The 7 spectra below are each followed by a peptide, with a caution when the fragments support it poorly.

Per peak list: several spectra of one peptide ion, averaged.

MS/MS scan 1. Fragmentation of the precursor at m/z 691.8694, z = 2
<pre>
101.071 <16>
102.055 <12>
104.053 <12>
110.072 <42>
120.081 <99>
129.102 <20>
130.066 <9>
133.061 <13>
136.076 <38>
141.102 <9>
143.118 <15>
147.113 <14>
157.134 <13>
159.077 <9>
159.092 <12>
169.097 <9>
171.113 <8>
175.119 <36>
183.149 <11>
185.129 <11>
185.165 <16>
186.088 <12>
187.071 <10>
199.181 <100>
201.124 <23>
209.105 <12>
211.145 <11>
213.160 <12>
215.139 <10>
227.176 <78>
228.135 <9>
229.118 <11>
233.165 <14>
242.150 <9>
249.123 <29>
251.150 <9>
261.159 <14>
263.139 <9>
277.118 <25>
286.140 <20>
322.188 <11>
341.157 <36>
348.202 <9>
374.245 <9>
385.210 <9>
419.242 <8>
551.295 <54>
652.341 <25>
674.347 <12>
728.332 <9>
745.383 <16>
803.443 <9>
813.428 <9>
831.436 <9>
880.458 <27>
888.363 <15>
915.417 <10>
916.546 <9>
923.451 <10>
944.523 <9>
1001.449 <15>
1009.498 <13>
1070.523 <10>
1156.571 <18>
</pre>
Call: ILFEN[Deamidated]LTPLHAN, confident
Monoisotopic mass: 1381.7242 Da | Bond coverage: 7 of 11 | Species: Escherichia coli | Order not fixed by the main ion series: N5-L6, P8-L9, H10-A11
Interpreted peaks:
<pre>
101.071 <16> <n/a>
102.055 <12> <immonium E>
104.053 <12> <n/a>
110.072 <42> <immonium H>
120.081 <99> <immonium F>
129.102 <20> <n/a>
130.066 <9> <n/a>
133.061 <13> <y1>
136.076 <38> <n/a>
141.102 <9> <n/a>
143.118 <15> <n/a>
147.113 <14> <n/a>
157.134 <13> <n/a>
159.077 <9> <n/a>
159.092 <12> <n/a>
169.097 <9> <n/a>
171.113 <8> <n/a>
175.119 <36> <n/a>
183.149 <11> <int(PL-CO)>
185.129 <11> <n/a>
185.165 <16> <n/a>
186.088 <12> <y2-H2O>
187.071 <10> <y2-NH3>
199.181 <100> <a2>
201.124 <23> <int(N[Deamidated]L-CO)>
209.105 <12> <int(HA)>
211.145 <11> <int(PL)>
213.160 <12> <n/a>
215.139 <10> <int(LT)>
227.176 <78> <b2>
228.135 <9> <n/a>
229.118 <11> <int(N[Deamidated]L)>
233.165 <14> <int(LF-CO)>
242.150 <9> <n/a>
249.123 <29> <int(FE-CO)>
251.150 <9> <int(LH)>
261.159 <14> <int(LF)>
263.139 <9> <n/a>
277.118 <25> <int(FE)>
286.140 <20> <n/a>
322.188 <11> <int(LHA)>
341.157 <36> <y3>
348.202 <9> <int(PLH)>
374.245 <9> <b3>
385.210 <9> <n/a>
419.242 <8> <int(PLHA)>
551.295 <54> <y5>
652.341 <25> <y6>
674.347 <12> <n/a>
728.332 <9> <n/a>
745.383 <16> <n/a>
803.443 <9> <n/a>
813.428 <9> <n/a>
831.436 <9> <n/a>
880.458 <27> <y8>
888.363 <15> <n/a>
915.417 <10> <n/a>
916.546 <9> <n/a>
923.451 <10> <n/a>
944.523 <9> <n/a>
1001.449 <15> <n/a>
1009.498 <13> <y9>
1070.523 <10> <n/a>
1156.571 <18> <y10>
</pre>

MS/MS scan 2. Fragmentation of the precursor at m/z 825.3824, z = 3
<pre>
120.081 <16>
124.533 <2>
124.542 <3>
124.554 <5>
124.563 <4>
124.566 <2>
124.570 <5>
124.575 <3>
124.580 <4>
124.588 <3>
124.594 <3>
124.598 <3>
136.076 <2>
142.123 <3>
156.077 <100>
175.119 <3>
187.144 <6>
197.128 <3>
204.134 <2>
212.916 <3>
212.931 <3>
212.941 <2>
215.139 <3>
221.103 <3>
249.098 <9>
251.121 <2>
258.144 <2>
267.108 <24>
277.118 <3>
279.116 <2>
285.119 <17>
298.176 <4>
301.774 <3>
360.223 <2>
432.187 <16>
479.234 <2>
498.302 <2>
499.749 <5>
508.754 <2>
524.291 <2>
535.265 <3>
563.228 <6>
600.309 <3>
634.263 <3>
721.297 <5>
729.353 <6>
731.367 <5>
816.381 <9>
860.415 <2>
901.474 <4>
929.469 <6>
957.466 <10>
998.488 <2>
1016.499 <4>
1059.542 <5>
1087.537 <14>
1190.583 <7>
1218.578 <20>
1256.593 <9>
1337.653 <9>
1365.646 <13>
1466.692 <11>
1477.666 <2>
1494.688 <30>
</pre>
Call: ITTLNEN[Deamidated]YHMPAMPEGAEEGIR, possible; ITTLN[Deamidated]ENYHMPAMPEGAEEGIR, possible
Species: Escherichia coli
Interpreted peaks (top candidate):
<pre>
120.081 <16> <n/a>
124.533 <2> <n/a>
124.542 <3> <n/a>
124.554 <5> <n/a>
124.563 <4> <n/a>
124.566 <2> <n/a>
124.570 <5> <n/a>
124.575 <3> <n/a>
124.580 <4> <n/a>
124.588 <3> <n/a>
124.594 <3> <n/a>
124.598 <3> <n/a>
136.076 <2> <immonium Y>
142.123 <3> <n/a>
156.077 <100> <n/a>
175.119 <3> <y1>
187.144 <6> <a2>
197.128 <3> <b2-H2O>
204.134 <2> <n/a>
212.916 <3> <n/a>
212.931 <3> <n/a>
212.941 <2> <n/a>
215.139 <3> <b2>
221.103 <3> <n/a>
249.098 <9> <n/a>
251.121 <2> <n/a>
258.144 <2> <n/a>
267.108 <24> <n/a>
277.118 <3> <n/a>
279.116 <2> <n/a>
285.119 <17> <n/a>
298.176 <4> <b3-H2O>
301.774 <3> <n/a>
360.223 <2> <n/a>
432.187 <16> <n/a>
479.234 <2> <y9 2+>
498.302 <2> <n/a>
499.749 <5> <n/a>
508.754 <2> <n/a>
524.291 <2> <n/a>
535.265 <3> <n/a>
563.228 <6> <n/a>
600.309 <3> <n/a>
634.263 <3> <n/a>
721.297 <5> <n/a>
729.353 <6> <n/a>
731.367 <5> <y7>
816.381 <9> <n/a>
860.415 <2> <y8>
901.474 <4> <n/a>
929.469 <6> <n/a>
957.466 <10> <y9>
998.488 <2> <n/a>
1016.499 <4> <n/a>
1059.542 <5> <n/a>
1087.537 <14> <n/a>
1190.583 <7> <n/a>
1218.578 <20> <n/a>
1256.593 <9> <y12>
1337.653 <9> <n/a>
1365.646 <13> <n/a>
1466.692 <11> <n/a>
1477.666 <2> <n/a>
1494.688 <30> <n/a>
</pre>

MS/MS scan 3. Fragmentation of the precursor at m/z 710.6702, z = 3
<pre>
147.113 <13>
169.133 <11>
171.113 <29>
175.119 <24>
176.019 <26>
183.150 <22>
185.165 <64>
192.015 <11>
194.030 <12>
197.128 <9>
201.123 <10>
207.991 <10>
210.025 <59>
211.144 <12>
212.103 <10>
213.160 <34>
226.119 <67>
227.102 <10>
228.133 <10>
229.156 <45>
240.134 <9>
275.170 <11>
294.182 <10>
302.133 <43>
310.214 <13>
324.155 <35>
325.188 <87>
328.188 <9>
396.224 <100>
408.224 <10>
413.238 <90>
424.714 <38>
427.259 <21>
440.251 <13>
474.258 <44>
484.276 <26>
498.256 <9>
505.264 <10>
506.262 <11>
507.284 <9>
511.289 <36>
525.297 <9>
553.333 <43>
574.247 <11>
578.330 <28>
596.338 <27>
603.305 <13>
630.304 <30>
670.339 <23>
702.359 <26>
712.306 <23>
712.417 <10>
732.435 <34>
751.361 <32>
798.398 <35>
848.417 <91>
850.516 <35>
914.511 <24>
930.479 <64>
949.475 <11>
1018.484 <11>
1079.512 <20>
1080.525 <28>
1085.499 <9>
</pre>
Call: KAQGNMPAYGYTPPYTDGAK, probable
Monoisotopic mass: 2128.9888 Da | Bond coverage: 8 of 19 | Species: Escherichia coli | Order not fixed by the main ion series: K1-M6, P7-A8, Y9-G10, P14-D17, G18-A19
Interpreted peaks:
<pre>
147.113 <13> <y1>
169.133 <11> <n/a>
171.113 <29> <n/a>
175.119 <24> <n/a>
176.019 <26> <n/a>
183.150 <22> <n/a>
185.165 <64> <n/a>
192.015 <11> <n/a>
194.030 <12> <n/a>
197.128 <9> <n/a>
201.123 <10> <y2-NH3>
207.991 <10> <n/a>
210.025 <59> <n/a>
211.144 <12> <n/a>
212.103 <10> <n/a>
213.160 <34> <n/a>
226.119 <67> <n/a>
227.102 <10> <n/a>
228.133 <10> <n/a>
229.156 <45> <n/a>
240.134 <9> <n/a>
275.170 <11> <y3>
294.182 <10> <n/a>
302.133 <43> <n/a>
310.214 <13> <n/a>
324.155 <35> <n/a>
325.188 <87> <n/a>
328.188 <9> <n/a>
396.224 <100> <n/a>
408.224 <10> <n/a>
413.238 <90> <n/a>
424.714 <38> <y8 2+>
427.259 <21> <n/a>
440.251 <13> <n/a>
474.258 <44> <n/a>
484.276 <26> <n/a>
498.256 <9> <n/a>
505.264 <10> <n/a>
506.262 <11> <n/a>
507.284 <9> <n/a>
511.289 <36> <n/a>
525.297 <9> <n/a>
553.333 <43> <n/a>
574.247 <11> <n/a>
578.330 <28> <n/a>
596.338 <27> <n/a>
603.305 <13> <n/a>
630.304 <30> <b6>
670.339 <23> <n/a>
702.359 <26> <n/a>
712.306 <23> <n/a>
712.417 <10> <n/a>
732.435 <34> <n/a>
751.361 <32> <y7>
798.398 <35> <b8>
848.417 <91> <y8>
850.516 <35> <n/a>
914.511 <24> <n/a>
930.479 <64> <n/a>
949.475 <11> <y9>
1018.484 <11> <b10>
1079.512 <20> <n/a>
1080.525 <28> <n/a>
1085.499 <9> <n/a>
</pre>

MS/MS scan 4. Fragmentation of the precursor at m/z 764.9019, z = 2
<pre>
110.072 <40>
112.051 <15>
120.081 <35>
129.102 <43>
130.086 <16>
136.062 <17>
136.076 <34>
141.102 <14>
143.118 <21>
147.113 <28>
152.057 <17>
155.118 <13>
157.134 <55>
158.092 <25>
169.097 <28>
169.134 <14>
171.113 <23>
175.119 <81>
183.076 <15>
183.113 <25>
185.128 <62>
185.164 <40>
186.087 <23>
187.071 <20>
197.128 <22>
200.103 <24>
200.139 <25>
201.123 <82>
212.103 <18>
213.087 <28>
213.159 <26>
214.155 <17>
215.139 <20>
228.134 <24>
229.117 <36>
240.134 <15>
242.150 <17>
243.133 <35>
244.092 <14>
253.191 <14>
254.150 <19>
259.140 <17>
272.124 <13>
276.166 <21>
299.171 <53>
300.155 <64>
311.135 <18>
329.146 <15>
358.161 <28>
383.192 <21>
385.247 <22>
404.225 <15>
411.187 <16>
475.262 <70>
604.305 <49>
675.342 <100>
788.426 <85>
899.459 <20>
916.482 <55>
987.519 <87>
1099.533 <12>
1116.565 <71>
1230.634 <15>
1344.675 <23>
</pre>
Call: IAN[Deamidated]LEAQLAEAQTR, confident
Monoisotopic mass: 1527.7893 Da | Bond coverage: 12 of 13 | Order not fixed by the main ion series: I1-A2
Interpreted peaks:
<pre>
110.072 <40> <n/a>
112.051 <15> <n/a>
120.081 <35> <n/a>
129.102 <43> <n/a>
130.086 <16> <n/a>
136.062 <17> <n/a>
136.076 <34> <n/a>
141.102 <14> <n/a>
143.118 <21> <n/a>
147.113 <28> <n/a>
152.057 <17> <n/a>
155.118 <13> <n/a>
157.134 <55> <a2>
158.092 <25> <y1-NH3>
169.097 <28> <n/a>
169.134 <14> <n/a>
171.113 <23> <n/a>
175.119 <81> <y1>
183.076 <15> <n/a>
183.113 <25> <n/a>
185.128 <62> <b2>
185.164 <40> <n/a>
186.087 <23> <n/a>
187.071 <20> <int(AN[Deamidated])>
197.128 <22> <n/a>
200.103 <24> <int(AQ)>
200.139 <25> <n/a>
201.123 <82> <int(N[Deamidated]L-CO)>
212.103 <18> <n/a>
213.087 <28> <n/a>
213.159 <26> <n/a>
214.155 <17> <int(QL-CO)>
215.139 <20> <int(LE-CO)>
228.134 <24> <n/a>
229.117 <36> <int(N[Deamidated]L)>
240.134 <15> <n/a>
242.150 <17> <int(QL)>
243.133 <35> <int(LE)>
244.092 <14> <n/a>
253.191 <14> <n/a>
254.150 <19> <n/a>
259.140 <17> <y2-NH3>
272.124 <13> <int(AEA)>
276.166 <21> <y2>
299.171 <53> <n/a>
300.155 <64> <b3>
311.135 <18> <int(EAQ-H2O)>
329.146 <15> <int(EAQ)>
358.161 <28> <int(N[Deamidated]LE)>
383.192 <21> <n/a>
385.247 <22> <n/a>
404.225 <15> <y3>
411.187 <16> <n/a>
475.262 <70> <y4>
604.305 <49> <y5>
675.342 <100> <y6>
788.426 <85> <y7>
899.459 <20> <y8-NH3>
916.482 <55> <y8>
987.519 <87> <y9>
1099.533 <12> <y10-NH3>
1116.565 <71> <y10>
1230.634 <15> <n/a>
1344.675 <23> <y12>
</pre>

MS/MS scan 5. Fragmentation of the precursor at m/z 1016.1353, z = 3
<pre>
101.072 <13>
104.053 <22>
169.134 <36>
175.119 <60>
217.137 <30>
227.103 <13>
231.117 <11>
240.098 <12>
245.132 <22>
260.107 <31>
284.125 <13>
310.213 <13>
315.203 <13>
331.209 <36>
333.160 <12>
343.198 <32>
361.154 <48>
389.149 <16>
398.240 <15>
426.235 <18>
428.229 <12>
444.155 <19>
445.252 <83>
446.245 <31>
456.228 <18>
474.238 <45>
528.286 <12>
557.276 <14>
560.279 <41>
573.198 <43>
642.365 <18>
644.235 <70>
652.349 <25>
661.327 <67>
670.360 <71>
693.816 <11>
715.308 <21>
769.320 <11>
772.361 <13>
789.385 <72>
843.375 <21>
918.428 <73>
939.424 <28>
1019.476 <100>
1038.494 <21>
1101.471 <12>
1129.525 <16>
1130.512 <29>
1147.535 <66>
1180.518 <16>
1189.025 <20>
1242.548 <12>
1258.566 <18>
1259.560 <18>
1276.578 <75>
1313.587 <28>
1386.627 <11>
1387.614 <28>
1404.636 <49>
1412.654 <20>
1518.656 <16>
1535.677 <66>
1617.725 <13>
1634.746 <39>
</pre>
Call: IMTGAPVPEGC[Carbamidomethyl]EAVVMQEQTEQTDNGVR, confident
Monoisotopic mass: 3045.3842 Da | Bond coverage: 18 of 27 | Order not fixed by the main ion series: I1-M2, T3-A5, P6-V7, P8-E12, G26-V27
Interpreted peaks:
<pre>
101.072 <13> <immonium Q>
104.053 <22> <immonium M>
169.134 <36> <n/a>
175.119 <60> <y1>
217.137 <30> <a2>
227.103 <13> <int(PE)>
231.117 <11> <int(VM)>
240.098 <12> <n/a>
245.132 <22> <b2>
260.107 <31> <int(MQ)>
284.125 <13> <int(PEG)>
310.213 <13> <n/a>
315.203 <13> <n/a>
331.209 <36> <y3>
333.160 <12> <n/a>
343.198 <32> <n/a>
361.154 <48> <int(MTGA)>
389.149 <16> <int(MQE)>
398.240 <15> <n/a>
426.235 <18> <n/a>
428.229 <12> <y4-NH3>
444.155 <19> <int(PEGC[Carbamidomethyl])>
445.252 <83> <y4>
446.245 <31> <a5>
456.228 <18> <b5-H2O>
474.238 <45> <b5>
528.286 <12> <n/a>
557.276 <14> <n/a>
560.279 <41> <y5>
573.198 <43> <int(PEGC[Carbamidomethyl]E)>
642.365 <18> <a7>
644.235 <70> <int(PEGC[Carbamidomethyl]EA)>
652.349 <25> <b7-H2O>
661.327 <67> <y6>
670.360 <71> <b7>
693.816 <11> <y12-H2O 2+>
715.308 <21> <n/a>
769.320 <11> <n/a>
772.361 <13> <y7-NH3>
789.385 <72> <y7>
843.375 <21> <n/a>
918.428 <73> <y8>
939.424 <28> <n/a>
1019.476 <100> <y9>
1038.494 <21> <n/a>
1101.471 <12> <n/a>
1129.525 <16> <y10-H2O>
1130.512 <29> <y10-NH3>
1147.535 <66> <y10>
1180.518 <16> <y21-NH3 2+>
1189.025 <20> <y21 2+>
1242.548 <12> <b12>
1258.566 <18> <y11-H2O>
1259.560 <18> <y11-NH3>
1276.578 <75> <y11>
1313.587 <28> <b13>
1386.627 <11> <y12-H2O>
1387.614 <28> <y12-NH3>
1404.636 <49> <y12>
1412.654 <20> <b14>
1518.656 <16> <y13-NH3>
1535.677 <66> <y13>
1617.725 <13> <y14-NH3>
1634.746 <39> <y14>
</pre>

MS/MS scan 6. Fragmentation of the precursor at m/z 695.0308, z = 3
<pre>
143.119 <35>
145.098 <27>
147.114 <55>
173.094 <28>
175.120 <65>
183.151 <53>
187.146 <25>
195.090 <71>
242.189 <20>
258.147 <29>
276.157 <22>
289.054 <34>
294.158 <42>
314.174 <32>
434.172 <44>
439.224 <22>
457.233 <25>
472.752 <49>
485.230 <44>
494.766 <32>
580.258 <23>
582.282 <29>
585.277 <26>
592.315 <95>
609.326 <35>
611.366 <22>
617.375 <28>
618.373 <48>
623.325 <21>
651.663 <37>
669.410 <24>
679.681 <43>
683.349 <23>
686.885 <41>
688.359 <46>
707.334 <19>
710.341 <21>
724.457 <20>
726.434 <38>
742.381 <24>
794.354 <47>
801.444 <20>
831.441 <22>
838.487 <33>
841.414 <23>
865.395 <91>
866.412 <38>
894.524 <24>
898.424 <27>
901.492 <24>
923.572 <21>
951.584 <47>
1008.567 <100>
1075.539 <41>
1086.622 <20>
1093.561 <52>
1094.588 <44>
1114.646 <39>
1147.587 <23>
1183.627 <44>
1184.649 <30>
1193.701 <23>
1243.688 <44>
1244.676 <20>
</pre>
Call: IRTQGLGPANPIASN[Deamidated]STAEGK, probable
Monoisotopic mass: 2082.0705 Da | Bond coverage: 8 of 20 | Species: Escherichia coli | Order not fixed by the main ion series: I1-L6, P8-A9, P11-I12, N15-G20
Interpreted peaks:
<pre>
143.119 <35> <n/a>
145.098 <27> <n/a>
147.114 <55> <y1>
173.094 <28> <n/a>
175.120 <65> <n/a>
183.151 <53> <n/a>
187.146 <25> <n/a>
195.090 <71> <n/a>
242.189 <20> <n/a>
258.147 <29> <n/a>
276.157 <22> <n/a>
289.054 <34> <n/a>
294.158 <42> <n/a>
314.174 <32> <n/a>
434.172 <44> <n/a>
439.224 <22> <n/a>
457.233 <25> <n/a>
472.752 <49> <n/a>
485.230 <44> <n/a>
494.766 <32> <n/a>
580.258 <23> <n/a>
582.282 <29> <n/a>
585.277 <26> <n/a>
592.315 <95> <n/a>
609.326 <35> <n/a>
611.366 <22> <n/a>
617.375 <28> <n/a>
618.373 <48> <n/a>
623.325 <21> <n/a>
651.663 <37> <n/a>
669.410 <24> <b6>
679.681 <43> <n/a>
683.349 <23> <n/a>
686.885 <41> <n/a>
688.359 <46> <n/a>
707.334 <19> <y7>
710.341 <21> <n/a>
724.457 <20> <n/a>
726.434 <38> <b7>
742.381 <24> <n/a>
794.354 <47> <y8>
801.444 <20> <n/a>
831.441 <22> <b17-H2O 2+>
838.487 <33> <n/a>
841.414 <23> <n/a>
865.395 <91> <y9>
866.412 <38> <y9 M+1>
894.524 <24> <b9>
898.424 <27> <n/a>
901.492 <24> <n/a>
923.572 <21> <n/a>
951.584 <47> <n/a>
1008.567 <100> <b10>
1075.539 <41> <y11>
1086.622 <20> <n/a>
1093.561 <52> <n/a>
1094.588 <44> <n/a>
1114.646 <39> <n/a>
1147.587 <23> <n/a>
1183.627 <44> <n/a>
1184.649 <30> <n/a>
1193.701 <23> <n/a>
1243.688 <44> <n/a>
1244.676 <20> <n/a>
</pre>

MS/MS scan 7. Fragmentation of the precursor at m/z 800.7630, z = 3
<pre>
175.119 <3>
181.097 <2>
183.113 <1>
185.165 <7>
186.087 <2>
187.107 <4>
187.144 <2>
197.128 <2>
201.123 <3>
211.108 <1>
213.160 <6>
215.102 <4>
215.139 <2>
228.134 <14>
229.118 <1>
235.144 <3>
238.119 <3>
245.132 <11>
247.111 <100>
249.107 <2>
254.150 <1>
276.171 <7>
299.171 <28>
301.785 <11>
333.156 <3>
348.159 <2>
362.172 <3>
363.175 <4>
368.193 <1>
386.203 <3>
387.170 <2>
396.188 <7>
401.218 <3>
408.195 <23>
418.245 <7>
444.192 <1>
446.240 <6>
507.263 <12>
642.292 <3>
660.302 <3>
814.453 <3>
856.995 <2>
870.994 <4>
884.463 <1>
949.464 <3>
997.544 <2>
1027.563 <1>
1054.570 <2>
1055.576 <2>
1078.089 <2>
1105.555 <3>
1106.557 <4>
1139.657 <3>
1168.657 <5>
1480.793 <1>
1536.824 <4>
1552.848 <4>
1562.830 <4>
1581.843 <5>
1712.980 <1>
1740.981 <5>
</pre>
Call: INAFKPTADRPFVLGLPTGGTPM, probable
Monoisotopic mass: 2399.2671 Da | Bond coverage: 7 of 22 | Species: Escherichia coli | Order not fixed by the main ion series: I1-N2, K5-G15, P17-G20, P22-M23
Interpreted peaks:
<pre>
175.119 <3> <n/a>
181.097 <2> <n/a>
183.113 <1> <n/a>
185.165 <7> <int(VL-CO)>
186.087 <2> <int(NA)>
187.107 <4> <n/a>
187.144 <2> <n/a>
197.128 <2> <n/a>
201.123 <3> <n/a>
211.108 <1> <b2-NH3>
213.160 <6> <int(VL)>
215.102 <4> <n/a>
215.139 <2> <n/a>
228.134 <14> <b2>
229.118 <1> <n/a>
235.144 <3> <n/a>
238.119 <3> <n/a>
245.132 <11> <int(PF)>
247.111 <100> <y2>
249.107 <2> <n/a>
254.150 <1> <n/a>
276.171 <7> <int(FK)>
299.171 <28> <b3>
301.785 <11> <n/a>
333.156 <3> <int(NAF)>
348.159 <2> <y3>
362.172 <3> <n/a>
363.175 <4> <n/a>
368.193 <1> <n/a>
386.203 <3> <n/a>
387.170 <2> <y4-H2O>
396.188 <7> <n/a>
401.218 <3> <n/a>
408.195 <23> <n/a>
418.245 <7> <a4>
444.192 <1> <y5-H2O>
446.240 <6> <b4>
507.263 <12> <n/a>
642.292 <3> <y7-H2O>
660.302 <3> <y7>
814.453 <3> <b15 2+>
856.995 <2> <n/a>
870.994 <4> <b16 2+>
884.463 <1> <n/a>
949.464 <3> <n/a>
997.544 <2> <n/a>
1027.563 <1> <n/a>
1054.570 <2> <n/a>
1055.576 <2> <n/a>
1078.089 <2> <n/a>
1105.555 <3> <n/a>
1106.557 <4> <n/a>
1139.657 <3> <n/a>
1168.657 <5> <n/a>
1480.793 <1> <n/a>
1536.824 <4> <n/a>
1552.848 <4> <n/a>
1562.830 <4> <n/a>
1581.843 <5> <n/a>
1712.980 <1> <a16>
1740.981 <5> <b16>
</pre>

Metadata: Source species: Escherichia coli. Fragmentation mode: HCD.